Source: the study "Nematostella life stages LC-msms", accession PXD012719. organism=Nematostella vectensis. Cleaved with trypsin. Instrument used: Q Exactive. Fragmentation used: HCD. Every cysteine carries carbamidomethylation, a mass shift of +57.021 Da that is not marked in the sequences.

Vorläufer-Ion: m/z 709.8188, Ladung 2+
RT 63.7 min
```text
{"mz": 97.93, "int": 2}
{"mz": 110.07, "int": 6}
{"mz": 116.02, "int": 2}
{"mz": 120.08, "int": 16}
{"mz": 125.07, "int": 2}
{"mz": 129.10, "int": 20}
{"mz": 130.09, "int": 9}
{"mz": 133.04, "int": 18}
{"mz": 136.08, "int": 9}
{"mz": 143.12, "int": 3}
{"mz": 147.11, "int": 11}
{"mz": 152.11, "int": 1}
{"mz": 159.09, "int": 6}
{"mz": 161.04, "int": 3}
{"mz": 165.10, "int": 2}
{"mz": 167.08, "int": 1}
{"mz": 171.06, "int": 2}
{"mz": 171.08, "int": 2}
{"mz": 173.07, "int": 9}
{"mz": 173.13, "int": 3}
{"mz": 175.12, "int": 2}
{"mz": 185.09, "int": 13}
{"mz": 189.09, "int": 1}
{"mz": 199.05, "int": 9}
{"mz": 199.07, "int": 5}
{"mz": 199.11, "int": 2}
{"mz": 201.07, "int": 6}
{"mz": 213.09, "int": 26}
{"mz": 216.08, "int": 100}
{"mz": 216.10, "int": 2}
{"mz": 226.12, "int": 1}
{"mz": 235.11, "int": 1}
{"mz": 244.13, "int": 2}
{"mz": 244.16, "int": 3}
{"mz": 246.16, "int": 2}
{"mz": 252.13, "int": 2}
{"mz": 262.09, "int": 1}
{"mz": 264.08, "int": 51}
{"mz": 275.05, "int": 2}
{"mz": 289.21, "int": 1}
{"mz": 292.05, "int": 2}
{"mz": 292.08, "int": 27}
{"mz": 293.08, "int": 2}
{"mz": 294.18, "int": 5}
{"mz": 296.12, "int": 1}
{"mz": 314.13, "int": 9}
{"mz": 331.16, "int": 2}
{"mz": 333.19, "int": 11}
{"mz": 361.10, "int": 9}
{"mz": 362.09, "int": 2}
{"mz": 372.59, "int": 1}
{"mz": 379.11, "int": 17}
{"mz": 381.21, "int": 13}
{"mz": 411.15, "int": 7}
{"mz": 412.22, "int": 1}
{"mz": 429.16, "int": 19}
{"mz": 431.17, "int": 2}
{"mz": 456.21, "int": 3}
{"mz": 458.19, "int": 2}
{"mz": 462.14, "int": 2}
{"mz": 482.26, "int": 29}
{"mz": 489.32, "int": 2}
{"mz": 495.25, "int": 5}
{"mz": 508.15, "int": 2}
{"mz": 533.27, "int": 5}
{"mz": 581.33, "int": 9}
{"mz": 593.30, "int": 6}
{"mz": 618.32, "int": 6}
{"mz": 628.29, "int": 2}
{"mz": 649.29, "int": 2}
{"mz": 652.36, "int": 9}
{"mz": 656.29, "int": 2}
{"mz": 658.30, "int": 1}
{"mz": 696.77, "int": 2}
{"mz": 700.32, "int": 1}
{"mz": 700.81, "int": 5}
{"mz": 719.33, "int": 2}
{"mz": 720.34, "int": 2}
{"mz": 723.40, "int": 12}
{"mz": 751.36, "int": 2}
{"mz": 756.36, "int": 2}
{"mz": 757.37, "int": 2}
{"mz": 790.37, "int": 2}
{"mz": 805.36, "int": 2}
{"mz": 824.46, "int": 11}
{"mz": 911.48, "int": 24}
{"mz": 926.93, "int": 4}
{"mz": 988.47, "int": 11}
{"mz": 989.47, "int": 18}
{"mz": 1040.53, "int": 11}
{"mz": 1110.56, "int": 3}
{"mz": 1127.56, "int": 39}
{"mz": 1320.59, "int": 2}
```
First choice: CMSESTAAVTSFK (0.99)
Modified residues: only the fixed ones; Elemental formula: C58H95N15O22S2; Theoretical neutral mass: 1417.6218 Da; Precursor error: +0.9 ppm; Share of listed intensity explained: 49%; Backbone bonds with an ion: 11 of 12; Protein: N-acetylgalactosamine kinase (NEMVEDRAFT_v1g197607, A7RIH5); Protein positions: 308-320; Species: Nematostella vectensis; Order not fixed by the main ion series: C1-M2
Annotation: 147.11 (y1), 294.18 (y2), 381.21 (y3), 482.26 (y4), 581.33 (y5), 652.36 (y6), 723.40 (y7), 824.46 (y8), 911.48 (y9), 1040.53 (y10), 1127.56 (y11), 292.08 (b2), 379.11 (b3), 508.15 (b4), 129.10 (y1-H2O), 130.09 (y1-NH3), 361.10 (b3-H2O), 133.04 (a1), 264.08 (a2), 700.81 (precursor-H2O^2), 171.08 (int ST-H2O), 189.09 (int ST), 226.12 (int TAA-H2O), 235.11 (int SF), 244.13 (int TAA), 331.16 (int STAA), 120.08 (immonium F)